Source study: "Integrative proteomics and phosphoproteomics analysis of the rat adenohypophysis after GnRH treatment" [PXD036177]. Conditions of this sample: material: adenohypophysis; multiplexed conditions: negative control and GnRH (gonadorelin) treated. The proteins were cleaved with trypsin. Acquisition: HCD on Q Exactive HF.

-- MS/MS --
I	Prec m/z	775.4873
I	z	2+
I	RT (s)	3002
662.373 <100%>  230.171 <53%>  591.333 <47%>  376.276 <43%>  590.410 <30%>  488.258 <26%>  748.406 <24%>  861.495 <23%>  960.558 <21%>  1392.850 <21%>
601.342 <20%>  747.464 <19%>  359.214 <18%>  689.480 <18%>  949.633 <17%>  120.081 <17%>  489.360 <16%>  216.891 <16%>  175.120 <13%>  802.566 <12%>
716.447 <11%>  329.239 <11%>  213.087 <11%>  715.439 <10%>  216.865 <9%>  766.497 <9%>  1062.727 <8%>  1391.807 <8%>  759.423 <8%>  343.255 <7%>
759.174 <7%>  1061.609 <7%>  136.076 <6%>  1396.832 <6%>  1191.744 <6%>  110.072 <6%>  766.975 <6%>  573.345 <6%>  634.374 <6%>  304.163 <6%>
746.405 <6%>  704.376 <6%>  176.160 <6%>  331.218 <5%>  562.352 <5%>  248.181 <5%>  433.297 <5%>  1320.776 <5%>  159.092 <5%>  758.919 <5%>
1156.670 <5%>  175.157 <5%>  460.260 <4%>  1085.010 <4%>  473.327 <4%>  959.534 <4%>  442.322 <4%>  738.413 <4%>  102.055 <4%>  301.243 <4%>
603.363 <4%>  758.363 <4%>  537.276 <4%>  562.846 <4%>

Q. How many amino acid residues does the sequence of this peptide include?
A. Length: 9 residues.

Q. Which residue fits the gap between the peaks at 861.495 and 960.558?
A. The spacing comes out at 99.063. That corresponds to valine (V), residue mass 99.068.

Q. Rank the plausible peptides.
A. {"[TMT6plex]-EEIFLVTLK[TMT6plex]": "secure"}

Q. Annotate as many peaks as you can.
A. 376.276 = y1 +K[TMT6plex], 489.360 = y2 +L, 590.410 = y3 +T, 689.480 = y4 +V, 802.566 = y5 +L, 949.633 = y6 +F, 1062.727 = y7 +I, 1191.744 = y8 +E, 359.214 = b1 +[TMT6plex]-E, 488.258 = b2 +E, 601.342 = b3 +I, 748.406 = b4 +F, 861.495 = b5 +L, 960.558 = b6 +V, 1061.609 = b7 +T, 1156.670 = b8-H2O, 331.218 = a1, 460.260 = a2, 573.345 = a3, 766.975 = p-NH3++, 102.055 = immonium E, 120.081 = immonium F, 230.171 = tag ion